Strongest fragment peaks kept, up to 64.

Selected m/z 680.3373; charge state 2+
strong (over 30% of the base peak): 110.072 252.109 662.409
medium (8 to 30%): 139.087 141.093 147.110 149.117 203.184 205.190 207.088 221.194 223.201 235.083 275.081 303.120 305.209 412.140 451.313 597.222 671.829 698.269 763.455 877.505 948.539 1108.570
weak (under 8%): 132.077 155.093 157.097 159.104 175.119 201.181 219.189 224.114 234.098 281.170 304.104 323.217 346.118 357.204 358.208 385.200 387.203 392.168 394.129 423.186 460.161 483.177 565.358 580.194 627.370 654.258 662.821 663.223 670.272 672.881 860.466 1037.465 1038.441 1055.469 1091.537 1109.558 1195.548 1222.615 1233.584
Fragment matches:
m/z 451.313: y1 +K[+304.2054]
m/z 565.358: y2 +N
m/z 662.409: y3 +P
m/z 763.455: y4 +T
m/z 877.505: y5 +N
m/z 948.539: y6 +A
m/z 1108.570: y7 +C[+57.0215]
m/z 1222.615: y8 +N
m/z 252.109: b2 +HN
m/z 412.140: b3 +C[+57.0215]
m/z 483.177: b4 +A
m/z 597.222: b5 +N
m/z 698.269: b6 +T
m/z 860.466: y5-NH3
m/z 1091.537: y7-NH3
m/z 234.098: b2-H2O
m/z 235.083: b2-NH3
m/z 394.129: b3-H2O
m/z 580.194: b5-NH3
m/z 224.114: a2
m/z 670.272: a6
m/z 671.829: precursor-NH3^2+
m/z 275.081: int(NC[+57.0215])
m/z 346.118: int(NC[+57.0215]A)
m/z 460.161: int(NC[+57.0215]AN)
m/z 110.072: immonium H
Candidate: HNC[+57.0215]ANTPNK[+304.2054] (99%)
Molecular formula: C48[13C]7H90N19[15N]O18S; Calculated monoisotopic mass: 1358.6668 Da; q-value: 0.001; From protein: Uncharacterized protein (C7M84_022409, A0A3R7QN51); Position in protein: 137-145; Organism: Penaeus vannamei; Residues whose order the peaks leave open: none

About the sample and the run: The material is from Penaeus vannamei. Sample conditions: material: hepatopancreas; treatment: white spot syndrome virus infection; time: 12 h post infection. enzyme=trypsin. What were the spectra measured on? Q Exactive HF.